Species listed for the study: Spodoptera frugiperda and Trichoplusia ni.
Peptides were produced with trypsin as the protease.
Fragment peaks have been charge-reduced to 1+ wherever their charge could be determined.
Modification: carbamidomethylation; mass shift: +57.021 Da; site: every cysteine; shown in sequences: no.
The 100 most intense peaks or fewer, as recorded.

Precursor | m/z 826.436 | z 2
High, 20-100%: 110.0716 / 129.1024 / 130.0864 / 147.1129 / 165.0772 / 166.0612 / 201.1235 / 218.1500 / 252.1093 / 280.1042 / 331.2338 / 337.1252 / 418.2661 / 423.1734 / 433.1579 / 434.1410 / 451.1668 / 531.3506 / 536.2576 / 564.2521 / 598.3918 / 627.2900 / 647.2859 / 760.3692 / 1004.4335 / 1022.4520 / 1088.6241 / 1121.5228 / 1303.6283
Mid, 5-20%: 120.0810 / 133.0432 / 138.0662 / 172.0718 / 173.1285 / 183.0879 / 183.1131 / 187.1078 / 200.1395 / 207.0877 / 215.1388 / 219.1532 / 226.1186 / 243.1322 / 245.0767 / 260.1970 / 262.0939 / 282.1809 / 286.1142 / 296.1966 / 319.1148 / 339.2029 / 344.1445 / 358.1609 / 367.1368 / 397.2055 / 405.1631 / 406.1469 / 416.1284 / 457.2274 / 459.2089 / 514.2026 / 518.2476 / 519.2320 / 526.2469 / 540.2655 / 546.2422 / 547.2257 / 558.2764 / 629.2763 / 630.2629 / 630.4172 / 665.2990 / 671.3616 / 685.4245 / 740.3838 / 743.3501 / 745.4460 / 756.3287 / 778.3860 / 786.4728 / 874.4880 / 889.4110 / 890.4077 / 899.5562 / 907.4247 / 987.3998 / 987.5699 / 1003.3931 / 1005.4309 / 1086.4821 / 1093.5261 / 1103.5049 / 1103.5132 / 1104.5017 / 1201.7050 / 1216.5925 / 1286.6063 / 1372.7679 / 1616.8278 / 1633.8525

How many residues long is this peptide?
It contains 15 residues.

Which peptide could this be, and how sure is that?
(+27.99)-HNGNITLEDVISIAK (confidence 0.90)

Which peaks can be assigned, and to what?
147.11	y1
218.15	y2
331.23	y3
418.27	y4
531.35	y5
630.42	y6
745.45	y7
874.49	y8
987.57	y9
1088.62	y10
1201.71	y11
1372.77	y13
166.06	b1
280.10	b2
337.13	b3
451.17	b4
564.25	b5
665.30	b6
778.39	b7
907.42	b8
1022.45	b9
1121.52	b10
129.10	y1-H2O
130.09	y1-NH3
200.14	y2-H2O
201.12	y2-NH3
262.09	b2-H2O
319.11	b3-H2O
433.16	b4-H2O
434.14	b4-NH3
546.24	b5-H2O
547.23	b5-NH3
647.29	b6-H2O
760.37	b7-H2O
889.41	b8-H2O
1103.51	b10-H2O
1104.50	b10-NH3
1216.59	b11-H2O
1303.63	b12-H2O
138.07	a1
252.11	a2
423.17	a4
536.26	a5
1093.53	a10
172.07	internal NG
215.14	internal IT
243.13	internal LE
245.08	internal ED
286.11	internal NGN
344.14	internal EDV
358.16	internal LED
457.23	internal LEDV
459.21	internal TLED
110.07	immonium H
219.15	y2 13C
890.41	b8-H2O 13C

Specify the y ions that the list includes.
y1, y2, y3, y4, y5, y6, y7, y8, y9, y10, y11 and y13.

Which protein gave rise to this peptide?
Large ribosomal subunit protein uL11 (LOC118266354, Q95V38, Spodoptera frugiperda), residues 100 to 114 (shared; other genes: 1).

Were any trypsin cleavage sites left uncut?
No missed cleavages.